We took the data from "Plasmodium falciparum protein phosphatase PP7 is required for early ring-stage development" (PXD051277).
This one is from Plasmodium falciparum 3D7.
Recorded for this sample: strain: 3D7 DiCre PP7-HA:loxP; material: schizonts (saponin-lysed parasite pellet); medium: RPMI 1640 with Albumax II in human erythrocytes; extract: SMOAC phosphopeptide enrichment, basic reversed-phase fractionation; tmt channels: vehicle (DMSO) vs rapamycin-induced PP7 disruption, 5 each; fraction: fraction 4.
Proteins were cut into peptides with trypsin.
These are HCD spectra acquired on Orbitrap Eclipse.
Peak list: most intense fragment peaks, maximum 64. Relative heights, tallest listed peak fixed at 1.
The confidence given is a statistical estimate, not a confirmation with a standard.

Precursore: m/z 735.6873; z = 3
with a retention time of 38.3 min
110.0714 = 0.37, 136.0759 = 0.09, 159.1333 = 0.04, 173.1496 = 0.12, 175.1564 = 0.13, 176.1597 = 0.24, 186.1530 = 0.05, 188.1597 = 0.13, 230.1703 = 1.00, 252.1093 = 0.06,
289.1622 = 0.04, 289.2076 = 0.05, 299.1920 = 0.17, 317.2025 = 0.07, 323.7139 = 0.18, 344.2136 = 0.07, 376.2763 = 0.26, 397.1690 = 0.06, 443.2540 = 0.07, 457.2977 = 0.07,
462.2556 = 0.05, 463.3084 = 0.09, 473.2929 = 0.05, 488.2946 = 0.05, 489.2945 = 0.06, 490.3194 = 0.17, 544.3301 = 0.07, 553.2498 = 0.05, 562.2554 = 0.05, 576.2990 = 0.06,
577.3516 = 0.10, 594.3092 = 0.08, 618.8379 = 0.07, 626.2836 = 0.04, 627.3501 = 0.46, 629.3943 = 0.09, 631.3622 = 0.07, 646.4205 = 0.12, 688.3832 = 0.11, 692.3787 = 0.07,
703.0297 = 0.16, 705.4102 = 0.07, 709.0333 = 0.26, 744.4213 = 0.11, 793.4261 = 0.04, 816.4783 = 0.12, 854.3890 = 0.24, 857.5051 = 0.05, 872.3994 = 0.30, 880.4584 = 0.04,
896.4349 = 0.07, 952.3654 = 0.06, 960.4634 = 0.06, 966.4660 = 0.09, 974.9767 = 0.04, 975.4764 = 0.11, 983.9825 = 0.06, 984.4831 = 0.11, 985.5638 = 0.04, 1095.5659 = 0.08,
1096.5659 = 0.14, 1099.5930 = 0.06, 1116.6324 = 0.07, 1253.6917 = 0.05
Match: [TMT6plex]-S[Phospho]YNYDHNQIDRNK[TMT6plex], 99%
Molecular formula: C86[13C]8H144N25[15N]2O32P | Precursor error: -0.8 ppm | Matched intensity: 52% | Backbone bonds with an ion: 6 of 12 | Protein: Uncharacterized protein (PF3D7_1308000, C0H5A5) | Residues: 165-177 | Stretches of unproven order: Y2-D5, N7-D10
Annotation: {"110.07": "imm H", "136.08": "imm Y", "230.17": "cleaved tag", "323.71": "y(3)²⁺", "376.28": "y(1)", "397.17": "b(1)", "462.26": "b(2)-H3PO4", "473.29": "y(2)-NH3", "490.32": "y(2)", "553.25": "b(7)-H3PO4²⁺", "576.30": "b(3)-H3PO4", "618.84": "y(8)-NH3²⁺", "627.35": "y(8)²⁺", "629.39": "y(3)-NH3", "646.42": "y(3)", "703.03": "parent-H3PO4³⁺", "744.42": "y(4)-NH3", "854.39": "b(5)-H3PO4", "857.51": "y(5)-NH3", "896.43": "y(12)-NH3²⁺", "952.37": "b(5)", "985.56": "y(6)-NH3", "1116.63": "y(7)", "1253.69": "y(8)"}